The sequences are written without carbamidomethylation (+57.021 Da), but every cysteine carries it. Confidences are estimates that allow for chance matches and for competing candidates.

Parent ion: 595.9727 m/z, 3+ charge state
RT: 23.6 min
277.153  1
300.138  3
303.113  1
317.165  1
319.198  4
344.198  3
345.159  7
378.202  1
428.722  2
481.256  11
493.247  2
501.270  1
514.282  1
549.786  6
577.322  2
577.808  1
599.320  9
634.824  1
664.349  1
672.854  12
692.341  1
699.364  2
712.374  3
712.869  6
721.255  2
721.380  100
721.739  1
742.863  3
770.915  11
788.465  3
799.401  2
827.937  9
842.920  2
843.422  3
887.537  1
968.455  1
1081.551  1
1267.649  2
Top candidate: MNVPFVIETTHRGER [99%]
Theoretical neutral mass: 1784.8992 Da
Error: -1.6 ppm
Intensity explained: 83%
Bond coverage: 9 of 14
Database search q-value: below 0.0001
Source protein: ATP-dependent Clp protease proteolytic subunit 2 (clpP2, O30612)
Position in protein: 1-15
Order taken from the database: T10-R15
Peaks accounted for: y12²⁺ 721.38, y11²⁺ 672.85, y13²⁺ 770.92, y12³⁺ 481.26, y14²⁺ 827.94, y10²⁺ 599.32, b3 345.16, y9²⁺ 549.79, y12-NH3²⁺ 712.87, internal VPF 344.20, y12-H2O²⁺ 712.37, y8²⁺ 493.25, y7²⁺ 428.72, a3 317.17, y6²⁺ 378.20, y8-NH3 968.46, y13³⁺ 514.28

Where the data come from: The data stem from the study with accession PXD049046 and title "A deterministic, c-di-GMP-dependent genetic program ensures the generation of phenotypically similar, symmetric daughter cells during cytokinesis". The sample was obtained from Myxococcus xanthus. Recorded for this sample: material: cells; treatment: biotin 100 µM and cephalexin 35 µg/ml; time: 4 h; medium: 1% CTT liquid medium; extract: streptavidin enrichment of biotinylated proteins, on-bead tryptic digest. Digestion was done with trypsin. Mass spectrometer: Orbitrap Exploris 480. Fragmentation method: HCD.